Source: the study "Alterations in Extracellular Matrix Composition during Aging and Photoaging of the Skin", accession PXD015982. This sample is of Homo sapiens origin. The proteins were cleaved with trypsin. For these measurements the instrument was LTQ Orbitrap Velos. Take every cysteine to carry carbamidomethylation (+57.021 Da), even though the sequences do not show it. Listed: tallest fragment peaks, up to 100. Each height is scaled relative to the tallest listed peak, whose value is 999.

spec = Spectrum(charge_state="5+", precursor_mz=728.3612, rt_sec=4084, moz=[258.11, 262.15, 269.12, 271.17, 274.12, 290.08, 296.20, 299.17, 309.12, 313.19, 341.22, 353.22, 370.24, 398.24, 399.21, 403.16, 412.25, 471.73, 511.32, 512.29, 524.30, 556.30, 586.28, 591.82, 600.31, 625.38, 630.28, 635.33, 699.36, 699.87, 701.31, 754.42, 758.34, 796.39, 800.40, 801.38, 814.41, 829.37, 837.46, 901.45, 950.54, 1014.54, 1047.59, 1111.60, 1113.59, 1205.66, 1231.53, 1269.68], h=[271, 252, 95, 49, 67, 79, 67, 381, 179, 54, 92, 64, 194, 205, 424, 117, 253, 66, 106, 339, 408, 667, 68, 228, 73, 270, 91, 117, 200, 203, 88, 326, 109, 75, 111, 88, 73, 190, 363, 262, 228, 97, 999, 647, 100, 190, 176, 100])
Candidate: VAAGVLCELAQDKEAADAIDAEGASAPLM[Oxidation]ELLHSR
ID confidence: 0.90
Chemical formula: C153H253N43O55S2 | Monoisotopic mass: 3636.7764 Da | Precursor mass error: -1.9 ppm | Explained intensity: 76% | Backbone bonds with an ion: 15 of 34 | Protein match: Junction plakoglobin (JUP, P14923) | Location: 603-637 | Protein's organism: Homo sapiens | Observed mass: 3636.770 Da | Order taken from the database: V1-G4, C7-E8, L9-E22, G23-A24, S34-R35
Marked peaks: y2 +SR (262.15), y3 +H (399.21), y4 +L (512.29), y5 +L (625.38), y5^2 (313.19), y6 +E (754.42), y7 +M[Oxidation] (901.45), y8 +L (1014.54), y9 +P (1111.60), y9^2 (556.30), y10^2 +A (591.82), y11 +S (1269.68), y11^2 (635.33), y13^2 +GA (699.36), b4 (299.17), b5 +V (398.24), b6 +L (511.32), b8 +CE (800.40), y8-CH4SO (950.54), y9-CH4SO (1047.59), y9-CH4SO^2 (524.30), y11-CH4SO (1205.66), a4 (271.17), a5 (370.24), int. AAD (258.11), int. LC (274.12), int. CE (290.08), int. AGVL (341.22), int. LCE (403.16), int. PLM[Oxidation]EL (600.31)